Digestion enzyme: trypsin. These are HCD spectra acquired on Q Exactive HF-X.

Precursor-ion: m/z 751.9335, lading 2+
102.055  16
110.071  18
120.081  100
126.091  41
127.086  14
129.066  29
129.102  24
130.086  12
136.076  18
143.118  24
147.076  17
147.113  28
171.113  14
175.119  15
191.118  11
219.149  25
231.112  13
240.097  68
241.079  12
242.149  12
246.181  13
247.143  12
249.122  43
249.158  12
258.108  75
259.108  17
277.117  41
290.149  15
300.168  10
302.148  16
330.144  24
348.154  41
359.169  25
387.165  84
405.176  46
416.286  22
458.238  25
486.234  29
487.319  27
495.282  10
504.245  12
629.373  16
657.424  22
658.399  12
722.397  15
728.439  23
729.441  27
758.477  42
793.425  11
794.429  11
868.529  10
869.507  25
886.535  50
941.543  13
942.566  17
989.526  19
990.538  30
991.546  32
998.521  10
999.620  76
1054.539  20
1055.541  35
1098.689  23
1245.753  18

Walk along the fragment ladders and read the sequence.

The 2+ precursor ion, m/z 751.9335, has neutral mass 1501.852 Da.

The y ladder begins at 19.018 (water plus a proton) and is read from the C-terminus:
y1 147.113: +128.095 = K
y2 246.181: +99.068 = V
y4 416.286: +170.105 = a gap that may be A + V, or G + L/I (this step gives no order)
y5 487.319: +71.033 = A
y ion 657.424: +170.105 = a gap that may be A + V, or G + L/I (this step gives no order)
y ion 758.477: +101.053 = T
y ion 886.535: +128.058 = Q
y ion 999.620: +113.085 = L/I
y ion 1098.689: +99.069 = V
y ion 1245.753: +147.064 = F
Going from the last y ion to the whole peptide (MH+): 257.11 = a gap that may be A + W, or E + Q (this step gives no order)

b ions in order from the N-terminus, measured from a proton (1.007):
b2 258.108: +257.101 = a gap that may be A + W, or C(+57.02) + P, or E + Q (this step gives no order)
b3 405.176: +147.068 = F
b4 504.245: +99.069 = V

Combined: [gap 257.101]FVLQT[gap 170.105]A[gap 170.105]VK. These steps give only the mass of each gap. Leu and Ile weigh the same, so both are written L.

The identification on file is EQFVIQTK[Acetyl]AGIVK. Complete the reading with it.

257.101 = EQ (calculated 257.101)
170.105 = K[Acetyl] (calculated 170.106)
170.105 = GI (calculated 170.106)
Peptide mass: 1501.850 Da (calculated).

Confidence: secure
Peak annotations:
102.055  a1
120.081  Imm-F
126.091  Imm-K(ac)-NH3
129.066  int. AG
129.102  y1-H2O
130.086  y1-NH3
143.118  Imm-K(ac)
147.113  y1
171.113  int. GI
219.149  int. FV-CO
240.097  b2-H2O
241.079  b2-NH3
242.149  int. IQ
246.181  y2
247.143  int. FV
258.108  b2
387.165  b3-H2O
405.176  b3
416.286  y4
486.234  b4-H2O
487.319  y5
504.245  b4
657.424  y6
758.477  y7
868.529  y8-H2O
869.507  y8-NH3
886.535  y8
998.521  b8-H2O
999.620  y9
1098.689  y10
1245.753  y11